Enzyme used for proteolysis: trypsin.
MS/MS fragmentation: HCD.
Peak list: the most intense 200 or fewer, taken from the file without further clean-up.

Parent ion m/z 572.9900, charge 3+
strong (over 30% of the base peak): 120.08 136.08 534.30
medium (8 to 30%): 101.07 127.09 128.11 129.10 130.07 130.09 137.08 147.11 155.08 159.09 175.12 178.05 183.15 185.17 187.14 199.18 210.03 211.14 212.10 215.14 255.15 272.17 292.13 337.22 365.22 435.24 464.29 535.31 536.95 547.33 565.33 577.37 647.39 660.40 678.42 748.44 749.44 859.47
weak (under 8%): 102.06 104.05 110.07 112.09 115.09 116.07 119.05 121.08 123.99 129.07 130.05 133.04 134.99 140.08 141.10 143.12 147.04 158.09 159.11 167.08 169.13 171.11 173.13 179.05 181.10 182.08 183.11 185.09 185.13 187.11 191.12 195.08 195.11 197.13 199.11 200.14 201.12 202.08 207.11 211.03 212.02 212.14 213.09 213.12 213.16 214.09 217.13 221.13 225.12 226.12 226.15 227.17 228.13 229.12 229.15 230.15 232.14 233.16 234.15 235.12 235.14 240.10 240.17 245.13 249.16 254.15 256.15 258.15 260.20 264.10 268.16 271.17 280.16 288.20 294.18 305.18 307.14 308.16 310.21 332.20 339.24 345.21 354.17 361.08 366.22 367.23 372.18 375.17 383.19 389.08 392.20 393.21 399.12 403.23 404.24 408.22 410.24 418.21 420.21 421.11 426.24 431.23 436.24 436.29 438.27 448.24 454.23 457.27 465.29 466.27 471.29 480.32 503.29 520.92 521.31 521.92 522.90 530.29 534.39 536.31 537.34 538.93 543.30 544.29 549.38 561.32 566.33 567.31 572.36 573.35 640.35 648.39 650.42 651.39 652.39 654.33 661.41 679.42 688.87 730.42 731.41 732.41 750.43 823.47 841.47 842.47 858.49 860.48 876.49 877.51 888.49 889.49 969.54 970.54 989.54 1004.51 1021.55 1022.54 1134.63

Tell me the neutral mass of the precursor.
1715.948 Da, where the mass equals 3 times (m/z − 1.00728).

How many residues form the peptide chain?
The peptide has 15 residues.

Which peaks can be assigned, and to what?
- 175.12: y1
- 272.17: y2
- 435.24: y3
- 534.30: y4
- 647.39: y5
- 748.44: y6
- 876.49: y7
- 199.11: b2
- 466.27: b5
- 565.33: b6
- 678.42: b7
- 841.47: b8
- 969.54: b9
- 158.09: y1-NH3
- 255.15: y2-NH3
- 418.21: y3-NH3
- 730.42: y6-H2O
- 731.41: y6-NH3
- 858.49: y7-H2O
- 859.47: y7-NH3
- 1021.55: y8-H2O
- 1022.54: y8-NH3
- 1134.63: y9-H2O
- 181.10: b2-H2O
- 547.33: b6-H2O
- 823.47: b8-H2O
- 171.11: a2
- 228.13: a3
- 438.27: a5
- 537.34: a6
- 127.09: internal-PG-CO
- 155.08: internal-PG
- 183.15: internal-PI-CO
- 185.17: internal-IV-CO
- 187.14: internal-TL-CO
- 197.13: internal-TL-H2O
- 211.14: internal-PI
- 213.16: internal-IV
- 215.14: internal-TL
- 268.16: internal-GPI
- 292.13: internal-YQ
- 310.21: internal-PIV
- 365.22: internal-PGPI
- 367.23: internal-GPIV
- 464.29: internal-PGPIV
- 577.37: internal-PGPIVI
- 101.07: immonium Q
- 112.09: immonium R-NH3
- 136.08: immonium Y
- 137.08: immonium Y iso1
- 256.15: y2-NH3 iso1
- 366.22: internal-PGPI iso1
- 436.24: y3 iso1
- 465.29: internal-PGPIV iso1
- 535.31: y4 iso1
- 536.31: y4 iso2
- 648.39: y5 iso1
- 679.42: b7 iso1
- 749.44: y6 iso1
- 842.47: b8 iso1
- 860.48: y7-NH3 iso1
- 970.54: b9 iso1

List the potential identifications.
TPGPIVIYQTLVYPR (confidence 0.90)

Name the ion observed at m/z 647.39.
Peak at m/z 647.39, assigned y5: the last 5 residues (LVYPR), charge 1+.